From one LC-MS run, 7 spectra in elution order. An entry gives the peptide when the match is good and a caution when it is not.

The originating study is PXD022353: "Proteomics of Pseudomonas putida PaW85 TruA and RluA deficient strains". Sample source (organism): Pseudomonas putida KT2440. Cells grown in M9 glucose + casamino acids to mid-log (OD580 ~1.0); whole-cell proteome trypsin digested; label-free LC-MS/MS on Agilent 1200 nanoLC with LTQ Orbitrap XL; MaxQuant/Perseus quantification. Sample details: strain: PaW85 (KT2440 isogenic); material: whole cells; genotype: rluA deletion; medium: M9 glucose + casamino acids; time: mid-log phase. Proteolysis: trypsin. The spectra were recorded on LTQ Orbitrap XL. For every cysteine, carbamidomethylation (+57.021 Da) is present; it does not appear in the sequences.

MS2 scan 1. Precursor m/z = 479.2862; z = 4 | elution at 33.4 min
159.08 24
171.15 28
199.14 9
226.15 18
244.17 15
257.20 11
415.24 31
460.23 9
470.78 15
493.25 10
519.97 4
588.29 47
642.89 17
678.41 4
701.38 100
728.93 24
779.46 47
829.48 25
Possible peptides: {"SAVVTTAPKPHKVEPKPK": "very likely, 90%"}
Fragment annotation: 779.46 is y14++, 159.08 is b2, 728.93 is y13++, 226.15 is y2-H2O, 642.89 is y11++, 244.17 is y2, 519.97 is y14+++, 678.41 is y12++

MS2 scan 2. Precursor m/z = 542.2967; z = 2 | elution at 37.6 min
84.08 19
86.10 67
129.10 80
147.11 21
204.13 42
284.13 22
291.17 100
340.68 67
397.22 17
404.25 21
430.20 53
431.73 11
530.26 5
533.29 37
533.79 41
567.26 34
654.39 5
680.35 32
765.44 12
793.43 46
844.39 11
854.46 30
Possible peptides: {"RGTDHLLSGK": "near certain, 99%"}
Fragment annotation: 291.17 is y3, 129.10 is y1-H2O, 340.68 is b6++, 86.10 is Imm-L/I, 430.20 is b4, 793.43 is b7, 204.13 is y2, 533.79 is parent-NH3++, 533.29 is parent-H2O++, 567.26 is b5, 680.35 is b6, 284.13 is b5++, 404.25 is y4, 147.11 is y1, 84.08 is Imm-K-NH3, 397.22 is b7++, 765.44 is a7, 431.73 is b8-H2O++, 654.39 is y6

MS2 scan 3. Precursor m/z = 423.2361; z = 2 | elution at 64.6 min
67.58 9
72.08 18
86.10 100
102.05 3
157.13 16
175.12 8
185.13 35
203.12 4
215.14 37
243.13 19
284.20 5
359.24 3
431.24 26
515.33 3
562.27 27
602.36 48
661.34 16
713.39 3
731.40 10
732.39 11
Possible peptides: {"IAVMGAAGR": "near certain, 99%"}
Fragment annotation: 86.10 is Imm-L/I, 185.13 is b2, 562.27 is y6, 431.24 is y5, 72.08 is Imm-V, 157.13 is a2, 661.34 is y7, 732.39 is y8, 175.12 is y1, 284.20 is b3

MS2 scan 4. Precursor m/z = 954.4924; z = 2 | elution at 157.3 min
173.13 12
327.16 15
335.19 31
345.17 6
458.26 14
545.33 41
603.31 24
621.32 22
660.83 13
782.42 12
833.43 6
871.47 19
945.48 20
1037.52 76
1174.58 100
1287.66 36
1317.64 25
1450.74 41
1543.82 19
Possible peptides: {"SGSILYIHGFNSSPLSTK": "very likely, 90%"}
Fragment annotation: 1174.58 is y11, 1037.52 is y10, 1450.74 is y13, 545.33 is y5, 1287.66 is y12, 335.19 is y3, 603.31 is b6-H2O, 621.32 is b6, 945.48 is parent-H2O++, 871.47 is b8, 327.16 is b4-H2O, 458.26 is b5, 782.42 is y14++, 833.43 is y8, 345.17 is b4

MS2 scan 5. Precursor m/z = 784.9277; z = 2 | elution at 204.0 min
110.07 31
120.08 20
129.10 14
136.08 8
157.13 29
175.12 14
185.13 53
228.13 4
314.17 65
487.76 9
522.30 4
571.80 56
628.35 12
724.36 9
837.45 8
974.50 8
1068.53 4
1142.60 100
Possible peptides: {"ALELPAHLSDLFSR": "near certain, 99%"}
Fragment annotation: 1142.60 is y10, 314.17 is b3, 571.80 is y10++, 185.13 is b2, 110.07 is Imm-H, 157.13 is a2, 120.08 is Imm-F, 175.12 is y1, 628.35 is y11++, 487.76 is y8++, 724.36 is y6, 837.45 is y7, 974.50 is y8, 522.30 is y4

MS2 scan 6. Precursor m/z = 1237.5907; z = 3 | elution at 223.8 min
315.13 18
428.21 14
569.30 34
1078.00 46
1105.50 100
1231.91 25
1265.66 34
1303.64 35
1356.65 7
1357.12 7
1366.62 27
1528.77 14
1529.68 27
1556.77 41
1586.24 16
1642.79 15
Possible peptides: {"DAQLLDTLEGEKKDPFMLHYNFPPFSVGECGR": "toss-up, 60%", "something unlisted": "toss-up, 40%"}
Fragment annotation: 1105.50 is y10, 1078.00 is y18++, 1556.77 is b14, 1303.64 is b22++, 1529.68 is y13, 1366.62 is y12, 1231.91 is parent-NH3+++, 315.13 is b3, 1528.77 is a14, 428.21 is b4

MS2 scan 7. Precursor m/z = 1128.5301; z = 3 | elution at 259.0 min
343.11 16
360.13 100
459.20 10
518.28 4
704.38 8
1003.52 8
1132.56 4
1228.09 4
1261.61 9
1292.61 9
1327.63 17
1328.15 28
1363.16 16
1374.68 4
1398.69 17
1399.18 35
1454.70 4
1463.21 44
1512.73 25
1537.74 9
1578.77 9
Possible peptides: {"NNMVEAAAEATEELMNKYLEEGELSVEEIK": "very likely, 90%"}
Fragment annotation: 360.13 is b3, 1463.21 is y26++, 1399.18 is y25++ iso1, 1512.73 is y27++, 1327.63 is y23++, 1398.69 is y25++, 1363.16 is y24++, 343.11 is b3-NH3, 459.20 is b4, 1537.74 is y13, 1261.61 is y11, 704.38 is y6, 1003.52 is y9, 518.28 is y4, 1132.56 is y10, 1374.68 is y12, 1454.70 is y26-NH3++